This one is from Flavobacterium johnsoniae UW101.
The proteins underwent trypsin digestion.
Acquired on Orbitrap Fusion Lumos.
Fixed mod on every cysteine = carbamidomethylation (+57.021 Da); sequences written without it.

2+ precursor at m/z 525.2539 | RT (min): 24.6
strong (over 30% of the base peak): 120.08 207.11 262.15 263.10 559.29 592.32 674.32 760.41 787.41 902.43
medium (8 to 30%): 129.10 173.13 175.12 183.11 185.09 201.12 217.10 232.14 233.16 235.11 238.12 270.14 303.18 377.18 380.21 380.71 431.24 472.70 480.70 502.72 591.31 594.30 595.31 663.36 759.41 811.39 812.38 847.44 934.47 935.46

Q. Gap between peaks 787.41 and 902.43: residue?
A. With a residue mass of 115.03, aspartate (D) matches the gap of 115.02.

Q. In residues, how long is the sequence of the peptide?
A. Length: 8 residues.

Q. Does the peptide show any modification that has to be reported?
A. No, none to report.

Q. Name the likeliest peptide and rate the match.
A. FDLDQQQR
Estimated confidence: confident, 99%
Other possibilities: n/a

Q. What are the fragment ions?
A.
| m/z | ion |
|---|---|
| 175.12 | y1 |
| 303.18 | y2 |
| 431.24 | y3 |
| 559.29 | y4 |
| 674.32 | y5 |
| 787.41 | y6 |
| 902.43 | y7 |
| 263.10 | b2 |
| 235.11 | a2 |
| 120.08 | Imm-F |